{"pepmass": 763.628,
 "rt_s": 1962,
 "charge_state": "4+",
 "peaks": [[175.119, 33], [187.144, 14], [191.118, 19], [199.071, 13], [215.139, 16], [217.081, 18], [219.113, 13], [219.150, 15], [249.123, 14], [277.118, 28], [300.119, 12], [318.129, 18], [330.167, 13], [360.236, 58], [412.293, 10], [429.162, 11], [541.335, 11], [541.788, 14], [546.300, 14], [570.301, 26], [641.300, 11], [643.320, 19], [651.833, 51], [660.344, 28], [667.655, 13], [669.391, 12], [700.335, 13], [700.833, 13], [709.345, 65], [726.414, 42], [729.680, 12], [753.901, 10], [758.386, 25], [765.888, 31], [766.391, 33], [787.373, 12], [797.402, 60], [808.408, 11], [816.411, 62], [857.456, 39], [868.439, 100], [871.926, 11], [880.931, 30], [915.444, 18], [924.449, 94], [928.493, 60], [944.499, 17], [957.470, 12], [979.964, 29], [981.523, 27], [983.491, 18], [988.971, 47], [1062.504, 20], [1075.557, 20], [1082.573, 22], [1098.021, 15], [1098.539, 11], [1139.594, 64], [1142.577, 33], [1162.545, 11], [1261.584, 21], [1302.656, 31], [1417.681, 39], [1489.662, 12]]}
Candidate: VAKIEGAGMAFESETIDYGTIAHNADGKR, probability 99%
Modified residues: none
Calculated mass: 3050.4767 Da
Share of listed intensity explained: 85%
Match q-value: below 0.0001
Source protein: DUF1573 domain-containing protein (Fjoh_1722, A5FJ62)
Organism: Flavobacterium johnsoniae
Observed mass: 3050.483 Da
Identified fragments:
y1: 175.12
internal TI-28: 187.14
internal AF-28: 191.12
internal ES-18: 199.07
internal TI: 215.14
internal ES: 217.08
internal AF: 219.11
internal FE-28: 249.12
internal FE: 277.12
internal SET-18: 300.12
internal SET: 318.13
internal TID: 330.17
y3: 360.24
b4: 412.29
b5: 541.34
y10^2+: 541.79
y5: 546.30
y11^2+: 570.30
y6-17: 643.32
y12^2+: 651.83
y6: 660.34
b7: 669.39
y13-18^2+: 700.34
y13-17^2+: 700.83
y13^2+: 709.35
b8: 726.41
y14^2+: 765.89
y14^2+ iso1: 766.39
y7: 797.40
y15^2+: 816.41
b9: 857.46
y8: 868.44
y16-18^2+: 871.93
y16^2+: 880.93
y17-18^2+: 915.44
y17^2+: 924.45
b10: 928.49
y18-18^2+: 979.96
y9: 981.52
y18^2+: 988.97
y19^2+: 1062.50
b11: 1075.56
y10: 1082.57
y20^2+: 1098.02
y11: 1139.59
y12: 1302.66
y13: 1417.68

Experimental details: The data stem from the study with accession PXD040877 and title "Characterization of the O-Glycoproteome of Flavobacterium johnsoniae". The sample originates from Flavobacterium johnsoniae UW101. Recorded for this sample: strain: UW101; extract: SDS-PAGE gel bands, trypsin digest. Cleaved with trypsin. The experiment used Orbitrap Fusion Lumos as its mass spectrometer.